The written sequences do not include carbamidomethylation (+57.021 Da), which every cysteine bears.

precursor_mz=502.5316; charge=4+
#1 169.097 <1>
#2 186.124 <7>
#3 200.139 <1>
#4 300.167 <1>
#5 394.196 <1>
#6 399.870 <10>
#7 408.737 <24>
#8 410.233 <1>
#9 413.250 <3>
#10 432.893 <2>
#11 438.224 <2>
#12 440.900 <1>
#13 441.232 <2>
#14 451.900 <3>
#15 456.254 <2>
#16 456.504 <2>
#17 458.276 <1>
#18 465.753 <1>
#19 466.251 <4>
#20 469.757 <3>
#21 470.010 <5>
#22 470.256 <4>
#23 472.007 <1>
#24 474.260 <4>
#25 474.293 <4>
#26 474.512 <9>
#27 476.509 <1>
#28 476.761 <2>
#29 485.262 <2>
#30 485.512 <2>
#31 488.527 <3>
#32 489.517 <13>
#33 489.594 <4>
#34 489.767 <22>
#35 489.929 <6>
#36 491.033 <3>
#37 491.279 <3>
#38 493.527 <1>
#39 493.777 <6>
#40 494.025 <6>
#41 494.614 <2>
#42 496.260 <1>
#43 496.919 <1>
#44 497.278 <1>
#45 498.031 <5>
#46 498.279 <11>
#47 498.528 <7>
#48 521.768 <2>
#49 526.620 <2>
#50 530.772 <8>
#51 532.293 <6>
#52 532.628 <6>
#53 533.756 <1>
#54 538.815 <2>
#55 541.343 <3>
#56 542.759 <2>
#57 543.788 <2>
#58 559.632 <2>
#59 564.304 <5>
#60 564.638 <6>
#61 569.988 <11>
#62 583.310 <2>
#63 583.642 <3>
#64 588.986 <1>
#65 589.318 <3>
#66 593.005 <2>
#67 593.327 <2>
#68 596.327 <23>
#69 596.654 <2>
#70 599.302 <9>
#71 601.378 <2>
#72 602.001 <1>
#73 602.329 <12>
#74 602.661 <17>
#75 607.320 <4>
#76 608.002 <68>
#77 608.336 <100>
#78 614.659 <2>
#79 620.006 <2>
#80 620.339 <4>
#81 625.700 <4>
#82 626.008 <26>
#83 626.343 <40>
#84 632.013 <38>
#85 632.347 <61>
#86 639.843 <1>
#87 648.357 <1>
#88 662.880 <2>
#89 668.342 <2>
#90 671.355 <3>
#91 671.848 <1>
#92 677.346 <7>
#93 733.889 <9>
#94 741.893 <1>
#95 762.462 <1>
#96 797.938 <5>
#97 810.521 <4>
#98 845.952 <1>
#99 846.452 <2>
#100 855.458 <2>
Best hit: GKNLKLGVHEDSQNRAKL
Certainty: confident
Modified residues: none | Theoretical neutral mass: 2006.1021 Da | Explained intensity: 60% | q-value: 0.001 | Protein match: Histidine kinase/HSP90-like ATPase domain-containing protein (CHLRE_09g386750v5, A8J1U1) | Location: 415-432 | Species: Chlamydomonas reinhardtii | Precursor neutral mass: 2006.097 Da | Residues whose order the peaks leave open: G1-K2, N14-R15
Matched peaks:
- y5, 601.378
- y7^2+, 408.737
- y8^2+, 466.251
- y9^2+, 530.772
- y10^2+, 599.302
- y10^3+, 399.870
- y11^3+, 432.893
- y12^2+, 677.346
- y12^3+, 451.900
- y13^2+, 733.889
- y13^3+, 489.594
- y14^2+, 797.938
- y14^3+, 532.293
- y15^3+, 569.988
- y16^3+, 608.002
- y16^4+, 456.254
- b2, 186.124
- b3, 300.167
- b4, 413.250
- b5, 541.343
- b8, 810.521
- b9^2+, 474.293
- b10^2+, 538.815
- b11^2+, 596.327
- b12^2+, 639.843
- b15^3+, 559.632
- b16^3+, 583.310
- b17^3+, 626.008
- y9-H2O^2+, 521.768
- y12-H2O^2+, 668.342
- b2-NH3, 169.097
- p-H2O^4+, 498.031
- p-NH3^4+, 498.279
- y16^4+ isotope, 456.504
- y13^3+ isotope, 489.929
- p-NH3^4+ isotope, 498.528
- y14^3+ isotope, 532.628
- b16^3+ isotope, 583.642
- y16^3+ isotope, 608.336
- b17^3+ isotope, 626.343

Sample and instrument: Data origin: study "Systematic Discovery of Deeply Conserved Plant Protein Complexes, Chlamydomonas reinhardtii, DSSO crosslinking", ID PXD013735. The sample was obtained from Chlamydomonas reinhardtii. Conditions of this sample: run type: fraction series; strain: UTEX 90; material: whole-cell native extract; treatment: DSSO crosslinking (0.5 mM, 1 hour); extract: size exclusion chromatography fraction of native extract; fraction: SEC fraction 19. The proteins underwent chymotrypsin digestion. MS instrument: Orbitrap Fusion Lumos | fragmentation: CID.